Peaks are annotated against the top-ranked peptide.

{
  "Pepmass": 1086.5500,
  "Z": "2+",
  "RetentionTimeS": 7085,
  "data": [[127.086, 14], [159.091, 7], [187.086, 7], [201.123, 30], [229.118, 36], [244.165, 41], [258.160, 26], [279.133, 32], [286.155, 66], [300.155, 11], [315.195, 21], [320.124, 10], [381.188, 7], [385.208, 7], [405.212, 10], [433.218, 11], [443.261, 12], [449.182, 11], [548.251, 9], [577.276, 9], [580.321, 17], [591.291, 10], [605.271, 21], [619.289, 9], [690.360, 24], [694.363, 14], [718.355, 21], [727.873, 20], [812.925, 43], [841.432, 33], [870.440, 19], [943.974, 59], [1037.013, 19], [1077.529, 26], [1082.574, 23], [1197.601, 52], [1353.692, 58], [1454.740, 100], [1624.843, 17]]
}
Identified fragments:
244.17 → y2 +PK
443.26 → y4 +QA
580.32 → y5 +H
694.36 → y6 +N
841.43 → y7 +F
1082.57 → y9 +QI
1197.60 → y10 +D
1353.69 → y12 +GV
1454.74 → y13 +T
727.87 → y13^2
1624.84 → y15 +GI
812.93 → y15^2
870.44 → y16^2 +D
943.97 → y17^2 +F
1037.01 → y18^2 +W
286.16 → b2 +VW
548.25 → b4 +FD
605.27 → b5 +G
718.36 → b6 +I
258.16 → a2
577.28 → a5
690.36 → a6
320.12 → internal FDG
449.18 → internal WFD
159.09 → Imm-W
Putative peptide: VWFDGITGVDQIFNHQAPK (confident, 99%)
PTMs: none
Molecular formula: C101H146N26O28
Matched intensity: 76%
Bonds covered: 14 of 18
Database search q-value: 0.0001
Stretches of unproven order: G8-V9, Q11-I12, Q16-A17, P18-K19

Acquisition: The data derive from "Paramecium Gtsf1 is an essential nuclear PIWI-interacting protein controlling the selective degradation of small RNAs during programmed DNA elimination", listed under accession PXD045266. The sample was taken from Paramecium triaurelia. Sample details: strain: 51; material: whole cells; time: about 1.5 h before onset of autogamy; extract: anti-FLAG immunoprecipitation. Peptides were produced with trypsin as the protease. Instrument for these spectra: LTQ Orbitrap Elite.